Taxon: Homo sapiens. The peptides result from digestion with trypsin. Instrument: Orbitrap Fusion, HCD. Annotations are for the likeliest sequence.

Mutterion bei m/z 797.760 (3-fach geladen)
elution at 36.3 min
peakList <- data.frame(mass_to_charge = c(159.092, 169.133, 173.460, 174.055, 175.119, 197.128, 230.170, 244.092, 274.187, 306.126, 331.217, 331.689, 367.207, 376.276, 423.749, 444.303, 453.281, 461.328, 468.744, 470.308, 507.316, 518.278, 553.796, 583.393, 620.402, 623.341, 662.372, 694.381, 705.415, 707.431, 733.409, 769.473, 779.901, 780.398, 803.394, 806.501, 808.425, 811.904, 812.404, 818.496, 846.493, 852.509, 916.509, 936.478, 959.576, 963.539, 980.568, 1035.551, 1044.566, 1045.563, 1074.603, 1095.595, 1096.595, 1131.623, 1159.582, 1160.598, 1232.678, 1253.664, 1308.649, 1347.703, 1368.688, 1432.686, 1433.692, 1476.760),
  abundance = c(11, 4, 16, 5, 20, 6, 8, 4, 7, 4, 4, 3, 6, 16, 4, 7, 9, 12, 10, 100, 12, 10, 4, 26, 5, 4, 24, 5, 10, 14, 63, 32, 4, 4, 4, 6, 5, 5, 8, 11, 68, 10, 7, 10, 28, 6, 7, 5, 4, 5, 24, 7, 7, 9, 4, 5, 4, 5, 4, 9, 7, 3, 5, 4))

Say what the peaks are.
159.092: imm W
169.133: internal PV-CO
175.119: y1
197.128: internal PV
230.170: cleaved tag
244.092: internal DQ
274.187: y2
331.217: b1
444.303: b2
453.281: y4-NH3
470.308: y4
583.393: y5
662.372: b3
705.415: a4
733.409: b4
769.473: y6
818.496: a5
846.493: b5
852.509: y7-CH4SO
916.509: y7
959.576: b6
980.568: y8-CH4SO
1044.566: y8
1045.563: y8+i
1074.603: b7
1095.595: y9-CH4SO
1096.595: y9-CH4SO+i
1131.623: b8
1232.678: b9
1253.664: y11-CH4SO
1347.703: b10
1368.688: y12-CH4SO
1432.686: y12
1433.692: y12+i

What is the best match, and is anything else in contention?
[TMT6plex]-TLW[Dioxidation]AILDGTDQM[Oxidation]WLPVVR
Chance of being right: 90%

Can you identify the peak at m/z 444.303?
The peak at m/z 444.303 is assigned to b2, which represents the first 2 residues (TL), charge 1+.

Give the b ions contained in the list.
b1, b2, b3, b4, b5, b6, b7, b8, b9 and b10.

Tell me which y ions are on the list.
y1, y2, y4, y5, y6, y7, y8 and y12.

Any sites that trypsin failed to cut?
No site was missed.